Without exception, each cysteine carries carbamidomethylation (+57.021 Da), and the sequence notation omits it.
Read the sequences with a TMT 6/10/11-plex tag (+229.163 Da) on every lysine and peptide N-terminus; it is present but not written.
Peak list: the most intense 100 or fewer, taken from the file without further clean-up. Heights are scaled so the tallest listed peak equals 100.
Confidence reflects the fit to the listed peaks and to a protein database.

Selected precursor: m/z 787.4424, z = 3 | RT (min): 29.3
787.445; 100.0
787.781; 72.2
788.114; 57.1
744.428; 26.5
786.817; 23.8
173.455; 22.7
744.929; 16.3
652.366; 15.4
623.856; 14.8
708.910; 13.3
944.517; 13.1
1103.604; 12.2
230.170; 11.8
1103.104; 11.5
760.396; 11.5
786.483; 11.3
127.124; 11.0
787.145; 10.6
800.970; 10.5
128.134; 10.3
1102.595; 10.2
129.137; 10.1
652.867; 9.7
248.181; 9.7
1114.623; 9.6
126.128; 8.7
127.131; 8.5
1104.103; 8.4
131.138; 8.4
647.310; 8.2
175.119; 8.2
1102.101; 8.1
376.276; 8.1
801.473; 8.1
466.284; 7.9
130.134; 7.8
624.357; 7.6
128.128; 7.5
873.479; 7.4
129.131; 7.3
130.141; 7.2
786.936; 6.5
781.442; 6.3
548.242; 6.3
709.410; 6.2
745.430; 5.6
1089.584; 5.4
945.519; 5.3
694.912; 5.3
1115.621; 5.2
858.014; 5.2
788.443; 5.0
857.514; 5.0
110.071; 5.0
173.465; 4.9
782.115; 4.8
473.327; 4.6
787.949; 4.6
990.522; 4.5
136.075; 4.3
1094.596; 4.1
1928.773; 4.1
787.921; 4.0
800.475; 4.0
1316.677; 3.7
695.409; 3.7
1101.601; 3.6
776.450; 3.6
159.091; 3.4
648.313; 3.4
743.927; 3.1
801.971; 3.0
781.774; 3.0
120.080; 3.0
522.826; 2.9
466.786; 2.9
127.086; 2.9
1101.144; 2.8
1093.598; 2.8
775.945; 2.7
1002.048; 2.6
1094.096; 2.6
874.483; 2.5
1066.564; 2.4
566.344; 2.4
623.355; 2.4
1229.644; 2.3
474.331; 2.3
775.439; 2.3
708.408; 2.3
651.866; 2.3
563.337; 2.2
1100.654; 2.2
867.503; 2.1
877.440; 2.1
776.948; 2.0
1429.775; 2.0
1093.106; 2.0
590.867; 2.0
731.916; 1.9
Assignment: QKSELSDGIAILVGSNDR (high)
Modified residues: only the fixed ones; Calculated monoisotopic mass: 2359.3113 Da; Precursor error: -2.5 ppm; Backbone bonds with an ion: 12 of 17; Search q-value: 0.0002; Protein's organism: Homo sapiens; Order not fixed by the main ion series: K2-E4, G14-D17
Labelled peaks: 126.128: reporter, 127.124: reporter, 127.131: reporter, 128.128: reporter, 128.134: reporter, 129.131: reporter, 129.137: reporter, 130.134: reporter, 130.141: reporter, 131.138: reporter, 175.119: y1, 230.170: intact tag, 466.284: b4 2+, 466.786: b4 2+ M+1, 522.826: b5 2+, 548.242: y5, 566.344: b6 2+, 623.856: b7 2+, 624.357: b7 2+ M+1, 647.310: y6, 648.313: y6 M+1, 652.366: b8 2+, 652.867: b8 2+ M+1, 708.910: b9 2+, 709.410: b9 2+ M+1, 744.428: b10 2+, 744.929: b10 2+ M+1, 745.430: b10 2+ M+2, 760.396: y7, 781.442: precursor-H2O 3+, 781.774: precursor-H2O 3+ M+1, 782.115: precursor-H2O 3+ M+2, 787.445: precursor 3+, 787.781: precursor 3+ M+1, 788.114: precursor 3+ M+2, 788.443: precursor 3+ M+3, 800.970: b11 2+, 801.473: b11 2+ M+1, 801.971: b11 2+ M+2, 857.514: b12 2+, 858.014: b12 2+ M+1, 873.479: y8, 874.483: y8 M+1, 944.517: y9, 945.519: y9 M+1, 1002.048: y17 2+, 1114.623: y11, 1115.621: y11 M+1, 1229.644: y12, 1316.677: y13, 1429.775: y14

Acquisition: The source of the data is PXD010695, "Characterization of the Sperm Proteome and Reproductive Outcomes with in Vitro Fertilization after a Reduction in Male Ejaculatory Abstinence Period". The sample comes from Homo sapiens. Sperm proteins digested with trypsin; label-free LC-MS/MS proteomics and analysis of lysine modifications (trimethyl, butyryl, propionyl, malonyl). Experimental condition: material: sperm from semen; clinical group: normal. Digestion protease: trypsin. Acquisition details: instrument Orbitrap Fusion, fragmentation HCD.